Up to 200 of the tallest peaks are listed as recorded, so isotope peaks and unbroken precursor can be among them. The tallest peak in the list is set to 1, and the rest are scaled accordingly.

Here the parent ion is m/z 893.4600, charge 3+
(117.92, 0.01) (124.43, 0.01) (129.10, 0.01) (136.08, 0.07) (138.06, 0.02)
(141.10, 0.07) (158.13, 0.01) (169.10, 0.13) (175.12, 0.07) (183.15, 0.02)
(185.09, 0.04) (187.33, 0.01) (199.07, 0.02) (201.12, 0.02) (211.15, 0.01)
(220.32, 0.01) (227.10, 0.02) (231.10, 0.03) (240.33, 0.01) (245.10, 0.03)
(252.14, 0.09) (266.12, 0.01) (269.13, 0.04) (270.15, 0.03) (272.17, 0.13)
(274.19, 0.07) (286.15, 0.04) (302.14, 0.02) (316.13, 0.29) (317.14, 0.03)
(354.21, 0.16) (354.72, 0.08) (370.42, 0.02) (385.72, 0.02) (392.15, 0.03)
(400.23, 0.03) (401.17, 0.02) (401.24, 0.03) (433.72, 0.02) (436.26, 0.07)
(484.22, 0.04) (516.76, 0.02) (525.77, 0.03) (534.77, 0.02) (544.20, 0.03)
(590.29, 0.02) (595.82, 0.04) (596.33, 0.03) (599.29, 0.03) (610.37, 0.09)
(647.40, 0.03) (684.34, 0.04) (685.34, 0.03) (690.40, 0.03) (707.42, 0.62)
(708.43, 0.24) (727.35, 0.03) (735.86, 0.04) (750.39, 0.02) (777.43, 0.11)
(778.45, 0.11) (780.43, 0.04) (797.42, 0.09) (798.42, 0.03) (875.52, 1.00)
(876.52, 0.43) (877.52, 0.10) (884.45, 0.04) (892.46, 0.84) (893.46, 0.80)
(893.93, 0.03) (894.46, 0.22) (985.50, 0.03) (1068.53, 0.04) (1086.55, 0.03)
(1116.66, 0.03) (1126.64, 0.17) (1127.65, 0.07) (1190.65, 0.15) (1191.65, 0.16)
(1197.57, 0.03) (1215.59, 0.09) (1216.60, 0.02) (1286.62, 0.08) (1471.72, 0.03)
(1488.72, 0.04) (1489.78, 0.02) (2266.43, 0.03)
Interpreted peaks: y1 175.12; y2 272.17; y3 400.23; y5 610.37; y6 707.42; y6++ 354.21; y7 778.45; y8 875.52; y11 1190.65; y11++ 595.82; b2 286.15; b6 684.34; b7 797.42; b8 884.45; b9 985.50; b10 1086.55; b11 1215.59; b12 1286.62; b14 1488.72; y6-NH3 690.40; y11-CH4SO 1126.64; b2-NH3 269.13; b8-H2O++ 433.72; b10-H2O 1068.53; b10-H2O++ 534.77; b11-H2O 1197.57; b11-H2O++ 599.29; b14-NH3 1471.72; b14-H2O++ 735.86; precursor+++ 893.46; int PA-CO 141.10; int PA 169.10; int PL-CO 183.15; int LS 201.12; int PL 211.15; int TE 231.10; int M[+15.9949]P 245.10; int PAT-H2O 252.14; int PAT 270.15; int ATE 302.14; int PAM[+15.9949] 316.13; int PPLQ 436.26; int PAM[+15.9949]PA 484.22; int PAM[+15.9949] isotope 317.14; y6++ isotope 354.72; y11++ isotope 596.33; b6 isotope 685.34; y6 isotope 708.43; b7 isotope 798.42; y8 isotope 876.52; y8 2nd isotope 877.52; y11 isotope 1191.65; b11 isotope 1216.60
Match: ERPATELSTTEATTPAM[+15.9949]PAPPLQPR
P(correct): 99%
Modified residues: oxidation on M17; Molecular formula: C114H188N32O40S; Calculated monoisotopic mass: 2677.3381 Da; Error: +7.5 ppm; Share of listed intensity explained: 75%; Bonds covered: 16 of 24; Source protein: Muscarinic acetylcholine receptor M4 (CHRM4, P08173); Residues: 307-331; Species: Homo sapiens; Residues the ladder does not order: E1-R2, P3-E6, P15-M17, P21-L22

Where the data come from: The sample comes from Homo sapiens. Proteins were digested with trypsin. Fragmentation by HCD.